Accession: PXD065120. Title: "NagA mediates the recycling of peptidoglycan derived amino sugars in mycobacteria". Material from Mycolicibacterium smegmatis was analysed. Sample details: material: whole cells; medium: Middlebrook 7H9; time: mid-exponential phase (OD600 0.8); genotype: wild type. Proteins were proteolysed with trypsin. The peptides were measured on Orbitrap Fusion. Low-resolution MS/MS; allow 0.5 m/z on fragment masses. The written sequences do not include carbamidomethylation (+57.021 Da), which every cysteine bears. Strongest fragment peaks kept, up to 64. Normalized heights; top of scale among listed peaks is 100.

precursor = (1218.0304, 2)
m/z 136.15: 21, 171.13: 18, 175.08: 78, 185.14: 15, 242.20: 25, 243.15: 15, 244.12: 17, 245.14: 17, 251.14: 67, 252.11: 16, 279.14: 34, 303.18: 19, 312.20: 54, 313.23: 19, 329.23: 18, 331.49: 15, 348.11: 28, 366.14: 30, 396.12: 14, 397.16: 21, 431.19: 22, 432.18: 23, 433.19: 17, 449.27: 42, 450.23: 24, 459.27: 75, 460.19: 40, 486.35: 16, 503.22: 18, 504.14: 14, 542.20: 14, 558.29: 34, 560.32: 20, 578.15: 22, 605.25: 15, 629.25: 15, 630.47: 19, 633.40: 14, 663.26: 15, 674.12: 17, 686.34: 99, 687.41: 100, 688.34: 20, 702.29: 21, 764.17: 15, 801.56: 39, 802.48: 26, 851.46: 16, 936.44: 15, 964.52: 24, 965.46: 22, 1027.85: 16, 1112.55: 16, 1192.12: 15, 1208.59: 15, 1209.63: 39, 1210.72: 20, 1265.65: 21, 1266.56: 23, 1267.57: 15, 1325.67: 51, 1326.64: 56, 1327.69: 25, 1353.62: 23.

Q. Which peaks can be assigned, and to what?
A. 175.08 y1 +R | 312.20 y2 +H | 459.27 y3 +F | 558.29 y4 +V | 629.25 y5 +A | 686.34 y6 +G | 801.56 y7 +D | 964.52 y8 +Y | 1208.59 y10 +PF | 1265.65 y11 +G | 633.40 y11^2+ | 279.14 b2 +DY | 366.14 b3 +S | 348.11 b3-18 | 449.27 b4-18 | 578.15 b5-18 | 851.46 b8-17 | 251.14 a2 | 136.15 Y immonium | 802.48 y7 iso1

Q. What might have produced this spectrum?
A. DYSTENASGGTSGPFYDGAVFHR (0.99)

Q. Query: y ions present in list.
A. y1, y2, y3, y4, y5, y6, y7, y8, y10 and y11.

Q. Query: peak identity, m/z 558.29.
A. m/z 558.29, ion y4, the last 4 residues (VFHR), charge 1+.